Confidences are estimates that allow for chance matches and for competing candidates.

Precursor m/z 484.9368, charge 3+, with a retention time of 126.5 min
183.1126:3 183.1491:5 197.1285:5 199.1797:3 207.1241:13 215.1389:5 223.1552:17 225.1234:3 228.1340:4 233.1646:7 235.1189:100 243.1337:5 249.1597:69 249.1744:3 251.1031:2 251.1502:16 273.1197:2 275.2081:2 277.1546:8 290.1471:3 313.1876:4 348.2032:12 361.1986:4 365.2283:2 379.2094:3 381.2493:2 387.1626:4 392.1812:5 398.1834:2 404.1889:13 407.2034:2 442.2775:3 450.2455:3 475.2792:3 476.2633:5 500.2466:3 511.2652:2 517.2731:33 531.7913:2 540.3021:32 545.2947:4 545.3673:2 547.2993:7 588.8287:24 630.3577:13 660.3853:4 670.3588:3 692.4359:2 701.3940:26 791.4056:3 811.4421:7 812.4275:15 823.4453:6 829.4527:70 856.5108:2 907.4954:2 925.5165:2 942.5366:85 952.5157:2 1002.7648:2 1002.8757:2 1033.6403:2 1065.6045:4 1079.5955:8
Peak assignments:
- y2, 290.1471
- y3, 404.1889
- y4, 517.2731
- y5, 630.3577
- y6, 701.3940
- y7, 829.4527
- y8, 942.5366
- y9, 1079.5955
- y9 2+, 540.3021
- y10 2+, 588.8287
- y11 2+, 670.3588
- b2, 277.1546
- b4, 511.2652
- b7, 823.4453
- y2-NH3, 273.1197
- y3-NH3, 387.1626
- y4-NH3, 500.2466
- y7-H2O, 811.4421
- y7-NH3, 812.4275
- y8-NH3, 925.5165
- y9-NH3 2+, 531.7913
- a2, 249.1597
- int(PH-CO), 207.1241
- int(HI-CO), 223.1552
- int(LN), 228.1340
- int(PH), 235.1189
- int(HI), 251.1502
- int(IQA), 313.1876
- int(PHI), 348.2032
- int(HIQ), 379.2094
- int(YPH), 398.1834
- int(HIQA), 450.2455
- int(PHIQ), 476.2633
- int(PHIQA), 547.2993
- int(PHIQAI), 660.3853
Sequence: LYPHIQAILNDR (99%)
Theoretical neutral mass: 1451.7885 Da
Intensity explained: 87%
Bonds covered: 10 of 11
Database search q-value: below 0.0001
Protein's organism: Chlorobaculum tepidum
Measured neutral mass: 1451.789 Da
Residues whose order the peaks leave open: D11-R12

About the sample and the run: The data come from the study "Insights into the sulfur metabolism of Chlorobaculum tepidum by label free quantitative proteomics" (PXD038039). This sample is of Chlorobaculum tepidum TLS origin. Digestion: trypsin. Fragmented by HCD.